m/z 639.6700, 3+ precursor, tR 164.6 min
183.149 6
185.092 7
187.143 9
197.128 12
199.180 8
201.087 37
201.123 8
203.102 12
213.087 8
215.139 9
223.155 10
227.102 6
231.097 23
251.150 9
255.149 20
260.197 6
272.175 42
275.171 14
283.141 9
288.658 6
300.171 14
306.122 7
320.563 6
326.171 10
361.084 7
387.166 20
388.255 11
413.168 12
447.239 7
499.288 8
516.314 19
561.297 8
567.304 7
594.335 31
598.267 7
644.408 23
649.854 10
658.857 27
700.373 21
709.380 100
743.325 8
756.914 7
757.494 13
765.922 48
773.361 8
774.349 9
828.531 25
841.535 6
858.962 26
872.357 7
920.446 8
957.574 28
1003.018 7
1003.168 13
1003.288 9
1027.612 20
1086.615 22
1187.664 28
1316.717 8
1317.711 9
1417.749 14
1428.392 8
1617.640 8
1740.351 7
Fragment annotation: 187.14 = int(LT-CO); 197.13 = int(LT-H2O); 201.09 = b2; 201.12 = y2-NH3; 203.10 = int(TE-CO); 213.09 = int(TE-H2O); 215.14 = int(LT); 231.10 = int(TE); 272.18 = int(WL-CO); 275.17 = y3; 300.17 = int(WL); 387.17 = b3; 388.26 = y4; 499.29 = y5-NH3; 516.31 = y5; 594.34 = y11++; 644.41 = y6; 649.85 = y12-H2O++; 658.86 = y12++; 700.37 = y13-H2O++; 709.38 = y13++; 756.91 = y14-H2O++; 757.49 = y7; 765.92 = y14++; 828.53 = y8; 858.96 = y15++; 957.57 = y9; 1086.62 = y10; 1187.66 = y11; 1417.75 = y13
Leading candidate: AEWLTETEEALKQLGAK
Chance of being right: 99%
PTMs: none; Chemical formula: C85H137N21O29; Theoretical neutral mass: 1915.9891 Da; Precursor mass error: -0.5 ppm; Bonds covered: 13 of 16; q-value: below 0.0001; Source protein: 3-oxoacyl-[acyl-carrier-protein] reductase (fabG, Q8KAP0); Location: 38-54; Organism: Chlorobaculum tepidum; Neutral mass: 1915.988 Da

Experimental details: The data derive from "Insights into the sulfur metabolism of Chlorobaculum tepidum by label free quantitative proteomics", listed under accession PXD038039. Source organism: Chlorobaculum tepidum TLS. Experimental condition: material: whole cell lysate; time: 20 hours post incubation. The peptides result from digestion with trypsin. Note that fragmentation was by HCD.